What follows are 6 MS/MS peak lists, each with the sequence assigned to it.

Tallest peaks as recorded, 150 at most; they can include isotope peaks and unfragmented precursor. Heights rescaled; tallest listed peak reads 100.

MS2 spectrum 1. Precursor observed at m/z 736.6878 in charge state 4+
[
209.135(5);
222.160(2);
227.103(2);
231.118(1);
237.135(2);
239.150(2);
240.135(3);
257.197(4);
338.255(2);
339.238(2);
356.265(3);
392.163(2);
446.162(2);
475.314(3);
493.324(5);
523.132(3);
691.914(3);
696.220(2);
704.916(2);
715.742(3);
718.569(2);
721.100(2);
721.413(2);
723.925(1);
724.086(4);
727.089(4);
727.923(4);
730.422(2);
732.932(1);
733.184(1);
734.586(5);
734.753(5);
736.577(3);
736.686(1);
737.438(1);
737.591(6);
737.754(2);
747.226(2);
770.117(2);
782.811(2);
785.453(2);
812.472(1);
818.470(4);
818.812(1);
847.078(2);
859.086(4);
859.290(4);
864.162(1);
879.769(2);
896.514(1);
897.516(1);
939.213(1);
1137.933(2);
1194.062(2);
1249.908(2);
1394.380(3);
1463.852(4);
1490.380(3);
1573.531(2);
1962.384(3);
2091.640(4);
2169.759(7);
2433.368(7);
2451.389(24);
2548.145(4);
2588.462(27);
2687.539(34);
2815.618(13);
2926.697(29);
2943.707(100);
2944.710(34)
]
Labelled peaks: b2 257.197 | b3-H2O 338.255 | b3-NH3 339.238 | b3 356.265 | b4-H2O 475.314 | b4 493.324 | prec^4 736.686 | b19^3 782.811 | y19^3 785.453 | y22^3 896.514 | y23^3 939.213 | y20-H2O 2433.368 | y20 2451.389 | y21 2588.462 | y22 2687.539 | y23 2815.618 | prec 2943.707 | prec+i 2944.710
Ranked matches:
#1 KKVHPAVVIRQRKSYRRKDGVFLY (highly likely)
Calculated monoisotopic mass: 2942.7195 Da
Precursor error: +0.9 ppm
Explained intensity: 61%
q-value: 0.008
Species: Homo sapiens
Observed mass: 2942.722 Da
Residues the ladder does not order: A6-D19, G20-Y24

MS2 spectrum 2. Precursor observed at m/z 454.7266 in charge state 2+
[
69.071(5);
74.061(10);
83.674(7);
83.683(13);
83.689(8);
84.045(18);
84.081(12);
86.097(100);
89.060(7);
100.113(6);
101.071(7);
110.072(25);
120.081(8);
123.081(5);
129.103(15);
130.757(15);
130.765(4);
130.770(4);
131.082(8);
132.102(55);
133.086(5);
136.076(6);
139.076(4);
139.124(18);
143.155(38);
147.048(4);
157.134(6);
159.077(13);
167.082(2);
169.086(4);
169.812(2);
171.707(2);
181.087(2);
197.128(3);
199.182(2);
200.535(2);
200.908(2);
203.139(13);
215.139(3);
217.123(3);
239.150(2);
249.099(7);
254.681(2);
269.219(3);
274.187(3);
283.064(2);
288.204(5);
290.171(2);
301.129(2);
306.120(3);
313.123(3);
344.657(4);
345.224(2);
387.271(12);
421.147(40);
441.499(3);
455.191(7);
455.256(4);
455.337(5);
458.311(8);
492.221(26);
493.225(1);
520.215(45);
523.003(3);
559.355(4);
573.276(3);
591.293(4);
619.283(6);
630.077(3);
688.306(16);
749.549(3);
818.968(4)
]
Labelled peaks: a1 84.045 | immonium L/I 86.097 | immonium Q 101.071 | immonium H 110.072 | SA-CO internal 131.082 | y1 132.102 | SA internal 159.077 | y2 203.139 | b2 249.099 | y3 290.171 | b3 306.120 | b7-H2O^2 344.657 | b4 421.147 | a5 492.221 | a5+i 493.225 | b5 520.215 | a6 591.293 | b6 619.283 | b7-H2O 688.306
Ranked matches:
#1 (pyro)-QHGDVVSAI (almost certain)
Calculated monoisotopic mass: 907.4399 Da
Precursor error: -1.4 ppm
Explained intensity: 56%
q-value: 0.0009
Species: Homo sapiens
Observed mass: 907.439 Da
Residues the ladder does not order: Q1-H2

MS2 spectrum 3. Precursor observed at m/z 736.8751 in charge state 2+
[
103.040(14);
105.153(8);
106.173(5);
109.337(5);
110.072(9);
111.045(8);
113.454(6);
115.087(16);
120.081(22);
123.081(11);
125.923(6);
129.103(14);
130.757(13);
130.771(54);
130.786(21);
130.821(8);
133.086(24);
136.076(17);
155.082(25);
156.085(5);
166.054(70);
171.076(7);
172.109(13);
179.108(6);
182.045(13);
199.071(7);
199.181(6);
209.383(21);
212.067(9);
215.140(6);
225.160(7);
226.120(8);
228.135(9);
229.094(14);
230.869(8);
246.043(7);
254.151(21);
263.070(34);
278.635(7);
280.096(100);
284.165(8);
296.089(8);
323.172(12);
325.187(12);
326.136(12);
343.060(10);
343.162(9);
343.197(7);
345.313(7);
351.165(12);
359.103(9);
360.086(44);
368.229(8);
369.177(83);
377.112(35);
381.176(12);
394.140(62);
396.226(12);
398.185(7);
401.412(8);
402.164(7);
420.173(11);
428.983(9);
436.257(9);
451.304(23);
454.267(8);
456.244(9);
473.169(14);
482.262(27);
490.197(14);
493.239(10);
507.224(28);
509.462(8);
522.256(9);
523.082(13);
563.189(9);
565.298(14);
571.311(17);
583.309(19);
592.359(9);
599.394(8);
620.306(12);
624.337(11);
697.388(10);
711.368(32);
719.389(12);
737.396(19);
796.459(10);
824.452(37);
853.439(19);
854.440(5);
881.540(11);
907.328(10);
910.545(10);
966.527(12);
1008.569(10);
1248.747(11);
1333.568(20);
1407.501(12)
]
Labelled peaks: a2 115.087 | y1 166.054 | APG internal 226.120 | PGV internal 254.151 | y2-NH3 263.070 | y2 280.096 | APGV internal 325.187 | LTQ internal 343.197 | a5 368.229 | PGVD internal 369.177 | y3-NH3 377.112 | y3 394.140 | b5 396.226 | PGVDL internal 482.262 | y4-NH3 490.197 | b6-H2O 493.239 | y4 507.224 | PGVDLT internal 583.309 | y5 620.306 | b7 624.337 | b9 853.439 | b9+i 854.440 | b10 966.527
Ranked matches:
#1 AAPGVDLTQLLNNM(ox) (almost certain)
Calculated monoisotopic mass: 1471.7341 Da
Precursor error: +1.1 ppm
Explained intensity: 40%
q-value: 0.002
Species: Homo sapiens
Observed mass: 1471.736 Da
Residues the ladder does not order: A1-V5, D6-L7, T8-Q9

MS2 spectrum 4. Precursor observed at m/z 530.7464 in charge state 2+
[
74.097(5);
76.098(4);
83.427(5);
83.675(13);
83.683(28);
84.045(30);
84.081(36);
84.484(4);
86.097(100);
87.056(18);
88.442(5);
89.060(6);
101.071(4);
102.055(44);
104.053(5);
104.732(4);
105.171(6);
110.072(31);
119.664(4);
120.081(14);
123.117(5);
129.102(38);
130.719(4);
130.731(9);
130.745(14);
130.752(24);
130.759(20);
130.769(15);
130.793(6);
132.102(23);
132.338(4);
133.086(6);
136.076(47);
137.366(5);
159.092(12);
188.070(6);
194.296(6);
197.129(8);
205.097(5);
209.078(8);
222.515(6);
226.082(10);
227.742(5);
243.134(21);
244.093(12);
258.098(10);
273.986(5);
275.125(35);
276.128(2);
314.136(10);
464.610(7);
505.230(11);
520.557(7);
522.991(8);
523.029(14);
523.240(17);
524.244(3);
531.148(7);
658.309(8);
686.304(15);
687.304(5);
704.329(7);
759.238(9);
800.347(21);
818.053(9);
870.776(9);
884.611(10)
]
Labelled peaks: immonium E-H2O 84.045 | immonium L/I 86.097 | immonium N 87.056 | immonium E 102.055 | immonium H 110.072 | immonium F 120.081 | y1 132.102 | immonium Y 136.076 | y2-H2O 243.134 | b2 275.125 | b2+i 276.128 | b4-H2O 505.230 | b4 523.240 | b4+i 524.244 | a5 658.309 | b5 686.304 | b5+i 687.304 | b6 800.347
Ranked matches:
#1 HHTFYNEL (highly likely)
Calculated monoisotopic mass: 1059.4774 Da
Precursor error: +0.8 ppm
Explained intensity: 49%
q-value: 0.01
Observed mass: 1059.478 Da
Residues the ladder does not order: T3-F4

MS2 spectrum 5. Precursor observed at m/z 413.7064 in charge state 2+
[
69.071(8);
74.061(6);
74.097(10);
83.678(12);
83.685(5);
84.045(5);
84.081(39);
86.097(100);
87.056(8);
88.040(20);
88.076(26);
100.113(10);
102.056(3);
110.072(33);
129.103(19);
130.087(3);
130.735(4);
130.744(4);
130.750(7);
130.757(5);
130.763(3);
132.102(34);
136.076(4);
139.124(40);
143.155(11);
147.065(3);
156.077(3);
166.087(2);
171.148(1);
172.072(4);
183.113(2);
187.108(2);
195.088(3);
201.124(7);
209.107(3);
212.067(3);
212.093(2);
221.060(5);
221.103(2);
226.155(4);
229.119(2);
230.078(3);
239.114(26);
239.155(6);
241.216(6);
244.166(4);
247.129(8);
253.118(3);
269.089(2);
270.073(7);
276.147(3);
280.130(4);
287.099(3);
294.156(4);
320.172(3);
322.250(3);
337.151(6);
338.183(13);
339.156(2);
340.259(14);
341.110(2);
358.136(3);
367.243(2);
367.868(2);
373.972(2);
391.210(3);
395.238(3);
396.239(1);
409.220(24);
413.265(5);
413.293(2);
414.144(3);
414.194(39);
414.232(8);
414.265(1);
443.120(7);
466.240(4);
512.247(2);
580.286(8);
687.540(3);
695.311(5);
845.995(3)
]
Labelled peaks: immonium T 74.061 | immonium L/I 86.097 | immonium N 87.056 | immonium D 88.040 | immonium H 110.072 | y1 132.102 | GN internal 172.072 | TV-H2O internal 183.113 | TV internal 201.124 | b2-H2O 221.103 | y2-H2O 229.119 | ND internal 230.078 | b2 239.114 | y2 247.129 | GND internal 287.099 | b3-H2O 320.172 | b3 338.183 | b7-H2O^2 339.156 | AGND internal 358.136 | b4-H2O 391.210 | b4 409.220 | b5 466.240 | b6 580.286 | b7 695.311
Ranked matches:
#1 HTVAGNDI (highly likely)
Calculated monoisotopic mass: 825.3981 Da
Precursor error: +0.2 ppm
Explained intensity: 45%
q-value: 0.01
Species: Homo sapiens
Observed mass: 825.398 Da
Residues the ladder does not order: H1-T2

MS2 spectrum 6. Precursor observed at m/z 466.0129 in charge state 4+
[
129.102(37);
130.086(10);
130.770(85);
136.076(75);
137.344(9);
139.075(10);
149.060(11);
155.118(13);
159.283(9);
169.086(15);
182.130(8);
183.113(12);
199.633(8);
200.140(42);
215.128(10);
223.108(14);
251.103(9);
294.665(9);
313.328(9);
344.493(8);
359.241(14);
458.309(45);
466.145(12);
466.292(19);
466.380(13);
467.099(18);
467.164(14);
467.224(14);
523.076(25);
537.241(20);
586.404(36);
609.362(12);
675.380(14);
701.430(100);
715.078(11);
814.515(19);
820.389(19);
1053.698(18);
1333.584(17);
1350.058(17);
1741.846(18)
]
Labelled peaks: immonium Y 136.076 | a2 200.140 | SY-CO internal 223.108 | SY internal 251.103 | y3 359.241 | y4 458.309 | y5 586.404 | y6 701.430 | y7 814.515
Ranked matches:
#1 NLNDRLASYLDKVRAL (highly likely)
Calculated monoisotopic mass: 1860.0217 Da
Precursor error: +0.4 ppm
Explained intensity: 40%
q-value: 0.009
Observed mass: 1860.022 Da
Residues the ladder does not order: N1-Y9, R14-L16

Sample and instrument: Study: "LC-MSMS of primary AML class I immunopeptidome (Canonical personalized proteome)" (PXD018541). This sample is of Homo sapiens origin. Digestion enzyme: none used. Run on Q Exactive HF.